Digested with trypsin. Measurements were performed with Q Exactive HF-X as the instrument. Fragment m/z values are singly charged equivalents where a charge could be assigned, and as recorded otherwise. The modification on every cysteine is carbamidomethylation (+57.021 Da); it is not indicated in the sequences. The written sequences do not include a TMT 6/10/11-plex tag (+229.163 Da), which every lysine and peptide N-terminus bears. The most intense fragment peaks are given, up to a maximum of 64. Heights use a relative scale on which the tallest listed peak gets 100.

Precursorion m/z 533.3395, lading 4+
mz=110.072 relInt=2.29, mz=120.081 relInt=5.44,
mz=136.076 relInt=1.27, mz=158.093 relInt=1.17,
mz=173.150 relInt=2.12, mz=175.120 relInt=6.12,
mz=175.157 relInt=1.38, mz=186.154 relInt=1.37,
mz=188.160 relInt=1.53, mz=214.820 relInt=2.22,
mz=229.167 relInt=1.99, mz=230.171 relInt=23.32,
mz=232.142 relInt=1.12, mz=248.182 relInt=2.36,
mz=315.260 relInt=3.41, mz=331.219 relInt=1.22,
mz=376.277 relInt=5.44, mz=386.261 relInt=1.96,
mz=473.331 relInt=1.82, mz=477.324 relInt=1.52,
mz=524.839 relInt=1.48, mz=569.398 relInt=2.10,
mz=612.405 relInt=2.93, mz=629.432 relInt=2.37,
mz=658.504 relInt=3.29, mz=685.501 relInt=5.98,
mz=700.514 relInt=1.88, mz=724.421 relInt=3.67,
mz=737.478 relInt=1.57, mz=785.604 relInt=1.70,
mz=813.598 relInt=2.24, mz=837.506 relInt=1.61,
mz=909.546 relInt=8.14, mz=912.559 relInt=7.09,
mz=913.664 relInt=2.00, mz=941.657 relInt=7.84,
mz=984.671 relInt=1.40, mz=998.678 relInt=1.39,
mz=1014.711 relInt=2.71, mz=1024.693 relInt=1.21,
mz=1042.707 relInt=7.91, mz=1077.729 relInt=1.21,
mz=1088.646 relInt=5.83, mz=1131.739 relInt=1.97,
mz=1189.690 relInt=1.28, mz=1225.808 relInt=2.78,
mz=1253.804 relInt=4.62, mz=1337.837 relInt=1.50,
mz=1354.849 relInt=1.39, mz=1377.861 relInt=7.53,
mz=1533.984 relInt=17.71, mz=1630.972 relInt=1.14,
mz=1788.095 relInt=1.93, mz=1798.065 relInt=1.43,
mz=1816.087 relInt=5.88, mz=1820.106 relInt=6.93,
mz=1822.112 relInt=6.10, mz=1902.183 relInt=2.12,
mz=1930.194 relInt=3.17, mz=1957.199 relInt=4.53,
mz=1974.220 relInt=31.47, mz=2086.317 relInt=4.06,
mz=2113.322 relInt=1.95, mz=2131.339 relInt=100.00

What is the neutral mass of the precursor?
With 1.00728 as the proton mass, (m/z − 1.00728) × 4 = 2129.329 Da.

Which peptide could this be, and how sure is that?
IKLQTPNTFPKR
Probability: 99%

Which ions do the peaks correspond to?
120.081 (Imm-F), 158.093 (y1-17), 175.120 (y1), 230.171 (tag ion), 315.260 (a1), 612.405 (y3-17), 629.432 (y3), 700.514 (b2), 785.604 (a3), 813.598 (b3), 913.664 (a4), 941.657 (b4), 1014.711 (a5), 1024.693 (b5-18), 1042.707 (b5), 1088.646 (y7), 1189.690 (y8), 1225.808 (a7), 1253.804 (b7), 1354.849 (b8), 1788.095 (y11)

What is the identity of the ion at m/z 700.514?
Peak at m/z 700.514, assigned b2: the first 2 residues (IK), charge 1+.

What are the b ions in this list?
b2, b3, b4, b5, b7 and b8.

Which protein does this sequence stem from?
Nucleolar and coiled-body phosphoprotein 1 (NOLC1, Q14978), residues 603 to 614.

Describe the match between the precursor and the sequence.
The error is -0.2 ppm, given a calculated m/z of 533.3396.